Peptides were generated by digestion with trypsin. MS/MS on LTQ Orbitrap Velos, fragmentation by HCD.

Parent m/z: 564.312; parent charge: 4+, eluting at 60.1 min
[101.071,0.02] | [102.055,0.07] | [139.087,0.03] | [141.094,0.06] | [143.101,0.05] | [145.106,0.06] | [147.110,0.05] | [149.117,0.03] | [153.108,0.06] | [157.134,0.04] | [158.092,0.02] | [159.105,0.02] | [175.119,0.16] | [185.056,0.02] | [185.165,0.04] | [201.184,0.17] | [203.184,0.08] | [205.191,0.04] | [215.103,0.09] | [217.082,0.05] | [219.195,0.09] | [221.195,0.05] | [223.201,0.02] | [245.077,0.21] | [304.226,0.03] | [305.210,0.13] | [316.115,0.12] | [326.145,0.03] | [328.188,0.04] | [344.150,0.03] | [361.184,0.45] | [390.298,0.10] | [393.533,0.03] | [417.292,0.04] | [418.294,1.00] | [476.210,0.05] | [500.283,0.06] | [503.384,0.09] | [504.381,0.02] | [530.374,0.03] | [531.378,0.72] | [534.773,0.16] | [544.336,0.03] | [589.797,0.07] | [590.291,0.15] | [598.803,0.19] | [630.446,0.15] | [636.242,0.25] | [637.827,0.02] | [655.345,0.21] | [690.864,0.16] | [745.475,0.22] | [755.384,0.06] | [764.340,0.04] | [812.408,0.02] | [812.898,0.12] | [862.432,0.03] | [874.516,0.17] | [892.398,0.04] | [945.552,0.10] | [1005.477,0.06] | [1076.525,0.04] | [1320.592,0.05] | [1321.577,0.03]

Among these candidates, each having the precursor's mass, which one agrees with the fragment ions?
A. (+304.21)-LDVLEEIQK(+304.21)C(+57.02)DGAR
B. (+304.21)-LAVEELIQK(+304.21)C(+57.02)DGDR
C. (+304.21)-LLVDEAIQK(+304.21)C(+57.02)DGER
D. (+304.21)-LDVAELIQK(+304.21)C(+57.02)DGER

C
Ion types: b and y; matched: 6 for A, 2 for B, 17 for C and 9 for D.

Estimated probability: 99%
Assignments: 418.294 b1, 531.378 b2, 361.184 y3, 636.242 y5, 745.475 b4, 245.077 int. DE, 655.345 y8^2, 598.803 y7^2, 874.516 b5, 534.773 y6^2, 690.864 y9^2, 175.119 y1, 590.291 y7-NH3^2, 630.446 b3, 305.210 intact tag, 812.898 y11^2, 316.115 int. DEA, 945.552 b6, 390.298 a1, 215.103 int. VD, 503.384 a2, 102.055 immonium E, 589.797 y7-H2O^2, 755.384 y10^2, 476.210 y4, 217.082 int. DE-CO, 328.188 int. LVD, 862.432 y12^2, 344.150 int. VDE, 101.071 immonium Q, 504.381 a2 M+1, 158.092 y1-NH3